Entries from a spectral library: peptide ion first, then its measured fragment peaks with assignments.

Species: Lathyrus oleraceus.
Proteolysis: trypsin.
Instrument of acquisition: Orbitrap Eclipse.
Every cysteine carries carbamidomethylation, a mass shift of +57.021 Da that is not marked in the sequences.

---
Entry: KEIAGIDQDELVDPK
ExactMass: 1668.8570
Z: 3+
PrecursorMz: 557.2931
Mz: [129.102,130.086,143.118,147.113,199.180,200.139,201.123,226.155,227.175,228.134,229.118,234.145,240.134,244.093,244.166,245.077,246.182,258.145,305.183,326.172,341.219,342.094,342.203,353.219,357.177,359.119,359.193,371.229,442.267,444.233,458.261,472.277,491.283,499.288,500.774,571.345,584.379,587.305,588.305,612.372,658.340,659.343,660.333,700.388,727.399,744.424,771.424,772.428,773.417,815.414,869.448,870.430,884.508,885.511,887.457,898.427,926.447,943.473,970.482,1000.539,1011.507,1014.553,1099.524,1212.611]
abundance: [17,5,5,10,54,5,26,11,18,8,38,5,5,9,100,4,6,4,8,4,7,4,8,4,5,5,13,12,9,5,17,30,5,30,5,21,7,5,5,31,16,22,17,17,20,6,17,34,22,26,13,8,10,41,94,6,5,5,11,16,4,7,13,5]
annotation: ["y1-H2O","y1-NH3",null,"y1",null,null,null,"y2-H2O",null,null,null,null,"b2-H2O",null,"y2",null,null,"b2",null,null,null,null,"ELV internal","b3-H2O","IDQ internal","DQD internal","y3","b3","b4",null,"y4",null,null,"b5",null,"y5","a6",null,null,"b6",null,null,null,"y6","b7",null,null,null,null,"y7",null,null,null,null,null,null,"y8-NH3","y8","b9",null,null,null,"b10","b11"]
ID confidence: secure

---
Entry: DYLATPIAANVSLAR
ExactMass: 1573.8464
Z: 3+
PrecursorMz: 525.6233
Mz: [120.080,129.102,130.086,136.075,141.102,143.118,147.112,157.133,158.092,159.077,169.097,171.113,173.092,173.128,175.119,183.149,185.128,186.123,201.123,211.144,219.149,229.130,246.156,251.103,268.166,272.172,279.097,282.181,286.177,312.191,353.219,359.240,383.234,392.182,446.272,463.219,467.261,485.253,506.301,513.316,536.270,545.342,546.257,547.817,555.326,556.827,564.266,642.357,643.309,659.384,661.322,670.338,713.393,730.421,756.391,774.399,784.431,801.457,803.428,804.423,827.430,898.470,914.540,1011.592]
abundance: [12,7,3,31,5,11,4,4,3,4,5,4,4,5,15,28,5,6,4,11,5,4,5,100,4,5,28,10,3,4,5,12,3,15,79,10,6,3,35,5,4,25,13,7,4,4,15,5,7,44,5,7,9,38,4,3,13,80,4,7,4,3,14,22]
annotation: [null,null,null,"imm Y",null,null,null,"LA-CO internal","y1-NH3",null,null,null,"AT internal","SL-CO internal","y1","PI-CO internal","LA internal",null,"SL internal","PI internal",null,"y2-NH3","y2","a2","LAT-H2O internal",null,"b2","PIA internal","LAT internal","TPI internal","PIAA internal","y3",null,"b3","y4","b4","PIAAN internal",null,"y10++",null,"a5","y5","b5-H2O","y11-H2O++",null,"y11++","b5","y6-NH3","b6-H2O","y6","b6",null,"y7-NH3","y7","b7-H2O","b7","y8-NH3","y8",null,null,"b8-H2O","b9-H2O","y9","y10"]
ID confidence: secure

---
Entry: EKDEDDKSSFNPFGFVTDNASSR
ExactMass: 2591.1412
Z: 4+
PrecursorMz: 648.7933
Mz: [120.080,129.101,136.075,175.118,177.102,207.112,217.081,217.133,219.148,240.134,245.127,262.119,262.151,302.150,349.183,355.161,375.672,420.220,449.220,502.219,517.237,534.263,599.232,617.247,630.758,631.267,632.269,639.270,639.766,679.294,688.297,696.419,696.799,706.313,714.263,732.306,733.312,744.387,750.337,756.840,761.323,781.331,784.847,789.839,790.337,798.845,831.395,832.383,849.403,849.878,854.866,858.381,863.371,863.873,872.378,921.914,996.472,1035.479,1036.481,1038.410,1053.495,1277.533,1278.521,1295.543]
abundance: [53,10,2,5,4,3,5,12,3,10,7,3,5,7,19,3,5,19,4,3,6,46,3,6,6,7,7,8,11,3,3,3,6,3,3,6,16,5,100,3,3,4,3,8,11,24,4,5,22,4,3,9,5,9,17,3,6,5,5,3,22,3,3,7]
annotation: ["imm F",null,null,"y1",null,null,"TD internal",null,null,"b2-H2O","y2-NH3","FN internal","y2","PFG internal","y3","b3-H2O","y7++","y4","PFGF internal","b4","y5-NH3","y5","b5-H2O","b5",null,null,"y6-NH3","b11-H2O++","b11-H2O++ 13C",null,null,null,"b12++",null,"b6-H2O",null,"y7-NH3",null,"y7",null,"b13-H2O++",null,null,"b14-H2O++","b14-NH3++","b14++","y8-H2O","y8-NH3","y8",null,null,"y16-NH3++","b15-H2O++","b15-NH3++","b15++","b16++","y9","y10-H2O","y10-H2O 13C",null,"y10","b11-H2O","b11-NH3","b11"]
ID confidence: secure

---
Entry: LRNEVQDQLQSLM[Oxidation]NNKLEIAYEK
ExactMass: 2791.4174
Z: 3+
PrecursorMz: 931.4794
Mz: [129.102,130.086,136.076,147.113,240.135,244.093,253.167,258.145,276.156,428.221,436.734,439.221,492.250,510.258,513.280,524.274,548.793,612.349,612.823,623.344,647.334,656.339,672.315,685.352,740.408,741.400,752.385,753.402,784.907,849.436,855.435,865.469,867.503,904.476,910.151,919.802,925.475,925.809,969.506,983.494,993.564,1012.526,1021.033,1053.553,1068.579,1077.539,1085.554,1096.578,1107.605,1142.096,1177.609,1196.640,1221.651,1224.637,1283.678,1293.656,1304.686,1311.669,1368.690,1396.756,1417.775,1424.753,1504.805,1568.801]
abundance: [19,16,19,23,7,8,6,24,26,8,13,33,18,35,16,7,13,28,8,21,10,12,9,6,29,11,15,7,10,7,66,28,69,21,100,7,13,38,8,57,11,8,10,11,19,7,27,55,10,9,12,7,18,41,6,9,13,17,13,9,6,17,8,10]
annotation: ["y1-H2O","y1-NH3","imm Y","y1",null,"NE internal","b2-NH3","y2-H2O","y2","b7++",null,"y3","b8++","y4","b4",null,"b9++","b5","b10++","y5","b11-H2O++","b11++",null,null,"b6",null,"y6",null,"y13++",null,"b7","y7",null,null,"precursor-CH4SO+++",null,"precursor-H2O+++","precursor-NH3+++","y16++","b8","y8","b17-NH3++","b17++",null,"a9",null,"b18++","b9","y9","b19++","b20++","a10","y10","b10","a11","b11-H2O","y11-CH4SO","b11","y11","a12","y12-CH4SO","b12","y13-CH4SO","y13"]
ID confidence: secure